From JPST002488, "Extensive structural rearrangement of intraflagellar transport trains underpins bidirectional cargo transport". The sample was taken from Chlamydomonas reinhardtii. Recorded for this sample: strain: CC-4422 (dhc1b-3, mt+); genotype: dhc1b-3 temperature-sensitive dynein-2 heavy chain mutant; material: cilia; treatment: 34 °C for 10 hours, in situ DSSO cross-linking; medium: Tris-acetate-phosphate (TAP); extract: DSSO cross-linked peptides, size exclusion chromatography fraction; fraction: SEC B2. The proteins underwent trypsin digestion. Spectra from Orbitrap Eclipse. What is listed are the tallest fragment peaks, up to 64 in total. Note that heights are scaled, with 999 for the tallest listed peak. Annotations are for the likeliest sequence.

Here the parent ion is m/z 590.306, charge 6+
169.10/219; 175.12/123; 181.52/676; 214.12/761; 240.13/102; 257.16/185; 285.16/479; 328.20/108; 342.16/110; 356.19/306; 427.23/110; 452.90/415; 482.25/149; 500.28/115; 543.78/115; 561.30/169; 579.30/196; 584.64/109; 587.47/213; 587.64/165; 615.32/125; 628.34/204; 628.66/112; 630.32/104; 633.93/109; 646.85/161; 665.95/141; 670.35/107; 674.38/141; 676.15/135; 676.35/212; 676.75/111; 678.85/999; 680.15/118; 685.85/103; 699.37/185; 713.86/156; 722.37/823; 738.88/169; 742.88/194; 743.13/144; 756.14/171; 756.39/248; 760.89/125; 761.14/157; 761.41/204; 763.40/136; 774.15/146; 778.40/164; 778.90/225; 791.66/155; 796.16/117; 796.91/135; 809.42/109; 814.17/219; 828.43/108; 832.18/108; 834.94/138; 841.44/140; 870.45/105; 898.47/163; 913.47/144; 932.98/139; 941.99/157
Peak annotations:
ion	m/z
y_1 +R	175.12
y_5	561.30
y_6 +L	674.38
y_7 +S	761.41
y_8 +H	898.47
y_11++ +TLM[Oxidation]	630.32
y_12++ +P	678.85
y_12+++	452.90
y_13++ +S	722.37
y_17++	941.99
b_3 +AAA	214.12
b_4 +A	285.16
b_5 +A	356.19
b_6 +A	427.23
b_20+++	584.64
y_12-CH4SO++	646.85
y_17-H2O++	932.98
a_4	257.16
a_5	328.20
p-NH3^6	587.47
p-NH3^6 iso1	587.64
Potential peptides:
1) AAAAAAAAGAAHAAKNEHVPTLQSPTLM[Oxidation]HSLGTLDR (90%)
Theoretical neutral mass: 3535.7954 Da
Backbone bonds with an ion: 14 of 35
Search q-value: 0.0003
Protein match: Uncharacterized protein (CHLRE_12g536550v5, A8IVI0)
Position in protein: 230-265
Taxon: Chlamydomonas reinhardtii
Order not fixed by the main ion series: A7-V19, T21-Q23, T26-M28, G32-D35